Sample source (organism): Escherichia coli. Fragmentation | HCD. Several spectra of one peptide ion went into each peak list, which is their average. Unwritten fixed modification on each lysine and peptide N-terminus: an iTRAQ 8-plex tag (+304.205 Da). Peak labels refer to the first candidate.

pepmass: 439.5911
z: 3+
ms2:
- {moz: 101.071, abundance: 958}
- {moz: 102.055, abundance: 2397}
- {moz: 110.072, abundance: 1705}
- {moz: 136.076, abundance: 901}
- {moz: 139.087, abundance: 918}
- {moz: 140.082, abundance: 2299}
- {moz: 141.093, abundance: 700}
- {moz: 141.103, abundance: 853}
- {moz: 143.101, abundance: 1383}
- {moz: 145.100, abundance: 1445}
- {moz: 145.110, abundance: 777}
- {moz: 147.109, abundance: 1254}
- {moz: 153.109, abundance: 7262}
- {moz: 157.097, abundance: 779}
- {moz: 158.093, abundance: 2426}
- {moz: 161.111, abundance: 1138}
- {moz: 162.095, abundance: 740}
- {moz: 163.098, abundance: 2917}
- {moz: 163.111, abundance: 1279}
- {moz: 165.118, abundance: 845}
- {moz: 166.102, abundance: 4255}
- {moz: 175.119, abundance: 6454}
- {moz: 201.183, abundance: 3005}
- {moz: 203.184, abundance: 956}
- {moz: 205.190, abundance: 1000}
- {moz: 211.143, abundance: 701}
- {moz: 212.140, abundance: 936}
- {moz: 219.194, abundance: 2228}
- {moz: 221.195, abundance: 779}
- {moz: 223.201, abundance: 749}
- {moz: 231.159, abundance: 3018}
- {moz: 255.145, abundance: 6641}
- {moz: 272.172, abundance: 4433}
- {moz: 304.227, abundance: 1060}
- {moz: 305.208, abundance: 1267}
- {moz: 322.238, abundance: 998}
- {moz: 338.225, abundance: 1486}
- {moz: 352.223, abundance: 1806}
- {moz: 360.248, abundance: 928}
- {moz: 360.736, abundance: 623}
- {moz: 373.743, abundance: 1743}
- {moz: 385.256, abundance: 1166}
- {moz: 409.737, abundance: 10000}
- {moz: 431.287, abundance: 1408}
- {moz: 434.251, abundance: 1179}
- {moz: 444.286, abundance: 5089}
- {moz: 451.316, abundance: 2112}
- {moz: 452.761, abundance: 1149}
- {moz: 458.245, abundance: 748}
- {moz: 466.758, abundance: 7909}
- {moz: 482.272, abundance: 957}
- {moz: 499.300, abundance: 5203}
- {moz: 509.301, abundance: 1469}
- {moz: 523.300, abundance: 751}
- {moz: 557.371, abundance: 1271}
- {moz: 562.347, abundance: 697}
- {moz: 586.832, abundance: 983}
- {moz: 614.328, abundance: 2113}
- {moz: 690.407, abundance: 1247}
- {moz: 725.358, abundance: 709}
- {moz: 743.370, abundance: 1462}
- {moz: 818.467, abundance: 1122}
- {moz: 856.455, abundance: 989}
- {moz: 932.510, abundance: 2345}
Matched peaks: 102.055 -> immonium E, 158.093 -> y1-NH3, 175.119 -> y1, 211.143 -> int. LP, 231.159 -> b1²⁺, 255.145 -> y2-NH3, 272.172 -> y2, 305.208 -> tag ion, 352.223 -> b3²⁺, 385.256 -> y3, 409.737 -> b4²⁺, 458.245 -> b5-NH3²⁺, 466.758 -> b5²⁺, 482.272 -> y4-NH3, 499.300 -> y4, 523.300 -> b6²⁺, 557.371 -> b2-NH3, 614.328 -> y5, 725.358 -> y6-H2O, 743.370 -> y6, 818.467 -> b4, 856.455 -> y7, 932.510 -> b5
Call: RLEDNLPR [very strong, 99%]
Chemical formula: C49[13C]7H97N18[15N]O17
From protein: Glycine--tRNA ligase beta subunit (glyS, P00961)